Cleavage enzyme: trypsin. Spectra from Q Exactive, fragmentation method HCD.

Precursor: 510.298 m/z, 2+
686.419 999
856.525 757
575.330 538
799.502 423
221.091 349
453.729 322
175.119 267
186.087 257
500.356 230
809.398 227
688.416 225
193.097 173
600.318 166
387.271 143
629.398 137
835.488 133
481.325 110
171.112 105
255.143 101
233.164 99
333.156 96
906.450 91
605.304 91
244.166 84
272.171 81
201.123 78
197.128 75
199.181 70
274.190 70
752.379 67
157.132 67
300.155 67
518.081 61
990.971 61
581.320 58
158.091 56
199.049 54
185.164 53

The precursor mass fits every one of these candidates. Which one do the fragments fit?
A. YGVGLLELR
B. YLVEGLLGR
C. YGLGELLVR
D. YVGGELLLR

Pick C, YGLGELLVR. Matched b and y ions stand at 4 for A, 2 for B, 9 for C and 2 for D.

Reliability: secure, 99%
Peak annotations: y1-NH3 at 158.091, GL internal at 171.112, y1 at 175.119, a2 at 193.097, b2 at 221.091, y2 at 274.190, LGE internal at 300.155, y3 at 387.271, y4 at 500.356, y5 at 629.398, y6 at 686.419, y7 at 799.502, y8 at 856.525